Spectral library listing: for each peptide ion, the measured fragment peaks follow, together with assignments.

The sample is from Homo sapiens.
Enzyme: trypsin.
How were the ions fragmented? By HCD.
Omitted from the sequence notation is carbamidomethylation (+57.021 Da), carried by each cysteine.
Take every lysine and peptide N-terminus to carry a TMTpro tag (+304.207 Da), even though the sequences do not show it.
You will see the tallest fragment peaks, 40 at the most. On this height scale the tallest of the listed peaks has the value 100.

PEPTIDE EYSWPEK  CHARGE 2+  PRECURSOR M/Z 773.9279
110.071[13]
136.076[11] Imm-Y
175.119[22]
227.748[18]
230.171[33]
233.181[12]
305.216[35] tag ion
349.127[20]
388.289[14]
406.264[15] a1
433.277[20]
434.214[12]
434.259[35] b1
451.321[64] y1
462.209[27]
597.326[17] b2
604.366[11]
621.390[53]
625.272[15]
661.386[23]
675.438[13]
677.417[100] y3
684.355[43] b3
698.415[10]
698.921[19]
710.441[16]
741.928[21]
765.442[14]
842.438[29] a4
852.424[14] b4-H2O
863.499[11] y4
870.434[24] b4
950.533[10] y5
1050.586[16]
1326.726[12]
1385.731[17]
1386.718[20]
1389.722[12]
1390.720[16]
1391.744[16]
ID confidence: 99%

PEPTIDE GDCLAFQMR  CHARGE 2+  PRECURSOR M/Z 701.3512
116.071[8]
120.081[28] Imm-F
158.092[11] y1-NH3
175.118[44] y1
227.753[12]
230.171[14]
276.134[10]
289.131[9] y2-NH3
305.216[12] tag ion
306.159[7] y2
345.159[6] internal-CLA
347.171[9] internal-AFQ
400.164[9]
434.218[8] y3
451.320[8]
477.264[17] b2
581.285[7] y4
637.293[35] b3
652.322[12] y5
722.383[14] a4
750.380[21] b4
765.404[11] y6
821.413[43] b5
908.412[7] y7-NH3
925.435[100] y7
968.479[13] b6
1040.462[6] y8
1169.512[7]
1172.523[7]
1222.528[8]
1223.532[28]
1226.539[10]
1227.531[19]
1229.547[19]
1239.553[23]
1240.553[86]
1241.554[87]
1244.562[63]
1245.565[75]
1246.569[79]
ID confidence: 99%

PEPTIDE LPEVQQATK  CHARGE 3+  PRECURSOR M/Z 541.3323
117.102[3]
146.092[5]
172.108[2]
199.108[2] internal-PE-CO
227.102[7] internal-PE
228.134[6] internal-VQ
230.172[5]
239.114[5]
240.098[8]
257.124[5] internal-QQ
258.180[4]
276.688[3] y2 2+
305.216[10] tag ion
322.701[2]
326.170[2] internal-PEV
367.231[5] y4-H2O 2+
372.236[2]
388.289[4]
390.305[11] a1
418.300[76] b1
431.260[3] y5-H2O 2+
433.274[8]
451.321[28] y1
454.229[2] internal-PEVQ
534.359[2] y2-H2O
552.368[41] y2
605.395[6] y3-H2O
616.400[10] a3
623.405[25] y3
643.392[3]
644.394[100] b3
661.367[2]
715.468[7] a4
733.451[4] y4-H2O
734.439[8] y4-NH3
743.462[27] b4
751.463[8] y4
845.473[3]
862.497[3] y5-NH3
871.521[9] b5
ID confidence: 99%

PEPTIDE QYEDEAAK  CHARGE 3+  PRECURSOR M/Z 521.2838
110.071[31]
115.086[8]
136.075[78] Imm-Y
175.118[12]
185.055[10]
199.071[7]
209.653[8]
217.082[10] internal-ED-CO
227.066[16] internal-ED-H2O
230.171[11]
233.179[11]
245.076[33] internal-ED
272.172[12]
293.113[8] internal-YE
305.215[26] tag ion
350.237[9]
388.287[8]
405.280[7] a1
408.139[8] internal-YED
433.273[91] b1
451.320[100] y1
499.295[11]
568.340[8] a2
575.292[12]
579.309[10] b2-NH3
593.393[26] y3
596.336[54] b2
701.429[8]
701.926[11]
702.423[17]
703.932[9]
704.434[12]
725.378[39] b3
840.405[68] b4
969.448[16] b5
1241.700[9]
1243.703[14]
1249.727[8]
1251.731[10]
1253.745[7]
ID confidence: 99%

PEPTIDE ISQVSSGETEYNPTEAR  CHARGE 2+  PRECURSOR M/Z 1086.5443
120.728[10]
158.092[13] y1-NH3
175.119[41] y1
227.749[15]
233.182[17]
246.155[62] y2
305.215[48] tag ion
390.305[56] a1
418.300[100] b1
451.323[12]
505.332[39] b2
556.270[31] y5-NH3
573.296[49] y5
605.397[18] a3
615.381[11] b3-H2O
633.389[60] b3
670.313[13] y6-NH3
687.341[17] y6
704.465[18] a4
732.459[39] b4
819.487[15] b5
850.402[53] y7
979.446[11] y8
1077.525[9] prec-H2O 2+
1078.038[19]
1080.496[31] y9
1092.586[14] b8
1193.633[11] b9
1266.554[20] y11
1322.674[20] b10
1353.588[25] y12
1440.619[69] y13
1539.685[28] y14
1599.807[10]
1667.748[11] y15
1754.781[67] y16
1993.908[26]
2009.937[24]
2010.931[80]
2016.952[35]
ID confidence: 99%